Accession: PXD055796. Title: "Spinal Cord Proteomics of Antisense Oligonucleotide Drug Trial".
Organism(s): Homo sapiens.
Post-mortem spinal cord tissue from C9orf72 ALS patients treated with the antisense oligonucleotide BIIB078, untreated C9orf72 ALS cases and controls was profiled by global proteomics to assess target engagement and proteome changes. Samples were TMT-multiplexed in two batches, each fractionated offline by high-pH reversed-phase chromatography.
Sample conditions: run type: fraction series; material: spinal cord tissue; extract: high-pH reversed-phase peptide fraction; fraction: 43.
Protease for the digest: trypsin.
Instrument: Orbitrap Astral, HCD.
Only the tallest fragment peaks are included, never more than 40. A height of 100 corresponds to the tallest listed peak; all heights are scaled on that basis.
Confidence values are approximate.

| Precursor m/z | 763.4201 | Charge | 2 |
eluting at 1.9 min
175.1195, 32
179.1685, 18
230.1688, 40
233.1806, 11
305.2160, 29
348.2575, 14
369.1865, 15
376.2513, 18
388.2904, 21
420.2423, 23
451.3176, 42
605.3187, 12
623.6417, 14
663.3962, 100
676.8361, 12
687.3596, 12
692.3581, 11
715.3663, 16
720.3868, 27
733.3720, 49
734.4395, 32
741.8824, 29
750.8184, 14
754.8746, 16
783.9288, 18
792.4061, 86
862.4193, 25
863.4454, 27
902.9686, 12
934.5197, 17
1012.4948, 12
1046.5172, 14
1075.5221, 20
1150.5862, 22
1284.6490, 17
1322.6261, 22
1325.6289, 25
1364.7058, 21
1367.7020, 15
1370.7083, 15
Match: [TMTpro]-ASEAEAPDK[TMTpro] (98%)
Modified residues: a TMTpro tag on the N-terminus and a TMTpro tag on K9
Matched intensity: 43%
Backbone bonds with an ion: 5 of 8
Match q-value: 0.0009
Source protein: CDKN2A-interacting protein (CDKN2AIP, Q9NXV6)
Location: 230-238
Protein's organism: Homo sapiens
Observed mass: 1524.826 Da
Order taken from the database: S2-E3, A4-E5, P7-D8
Peaks accounted for:
whole tag	305.2160
a1	348.2575
b1	376.2513
y1	451.3176
y3	663.3962
y4	734.4395
b5	792.4061
b6	863.4454
y6	934.5197
y7-NH3	1046.5172
b8	1075.5221
y8	1150.5862